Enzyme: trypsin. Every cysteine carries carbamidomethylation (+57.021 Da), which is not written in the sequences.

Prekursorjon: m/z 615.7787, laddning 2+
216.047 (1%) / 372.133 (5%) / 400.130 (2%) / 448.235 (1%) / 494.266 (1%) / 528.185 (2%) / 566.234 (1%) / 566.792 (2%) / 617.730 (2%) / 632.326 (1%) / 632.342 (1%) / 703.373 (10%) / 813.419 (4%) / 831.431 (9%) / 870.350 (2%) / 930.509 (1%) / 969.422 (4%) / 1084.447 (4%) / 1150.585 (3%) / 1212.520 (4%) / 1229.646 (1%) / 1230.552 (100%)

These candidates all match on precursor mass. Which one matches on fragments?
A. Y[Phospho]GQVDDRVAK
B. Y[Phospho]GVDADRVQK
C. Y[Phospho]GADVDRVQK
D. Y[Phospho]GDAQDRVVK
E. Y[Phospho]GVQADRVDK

The answer is E. Totals of matched b and y ions: 5 for A, 5 for B, 3 for C, 3 for D and 10 for E.

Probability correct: 99%
Fragment assignments:
  1230.552 p
  703.373 y6
  831.431 y7
  372.133 a3
  1084.447 b9
  969.422 b8
  813.419 y7-H2O
  566.792 p-H3PO4++
  870.350 b7
  400.130 b3
  528.185 b4
  632.342 y5
  494.266 y9++
  930.509 y8